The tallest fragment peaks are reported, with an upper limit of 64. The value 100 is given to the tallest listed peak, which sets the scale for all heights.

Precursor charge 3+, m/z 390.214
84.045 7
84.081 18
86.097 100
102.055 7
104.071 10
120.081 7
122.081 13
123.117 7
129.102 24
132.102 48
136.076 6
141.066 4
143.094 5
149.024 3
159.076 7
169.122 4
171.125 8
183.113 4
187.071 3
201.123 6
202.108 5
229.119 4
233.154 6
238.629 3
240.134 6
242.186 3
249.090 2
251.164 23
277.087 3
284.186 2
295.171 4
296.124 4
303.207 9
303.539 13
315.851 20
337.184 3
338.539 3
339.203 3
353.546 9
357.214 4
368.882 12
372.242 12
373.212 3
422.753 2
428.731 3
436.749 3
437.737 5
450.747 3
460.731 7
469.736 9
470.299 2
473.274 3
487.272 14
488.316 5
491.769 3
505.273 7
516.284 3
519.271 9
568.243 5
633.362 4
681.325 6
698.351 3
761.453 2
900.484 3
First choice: M[+15.9949]EKYLKEVL, 99%
Modified residues: oxidation on M1
Matched intensity: 45%
Bonds covered: 5 of 8
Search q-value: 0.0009
Protein: Choline kinase alpha (CHKA, P35790)
Location: 253-261
Measured neutral mass: 1167.620 Da
Stretches of unproven order: M1-E2, K3-Y4, K6-E7
Assigned peaks: imm E-H2O = 84.045, imm K-NH3 = 84.081, imm L/I = 86.097, imm E = 102.055, y1 = 132.102, imm Y = 136.076, a2 = 249.090, b2 = 277.087, int. KEV-H2O = 339.203, int. KEV = 357.214, p-CH4SO+++ = 368.882, b7-H2O++ = 460.731, b7++ = 469.736, y4-H2O = 470.299, b8++ = 519.271, b4 = 568.243, b5 = 681.325

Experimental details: Sample organism: Homo sapiens. No protease was used to prepare these peptides. Fragmentation by HCD; spectra measured on Q Exactive.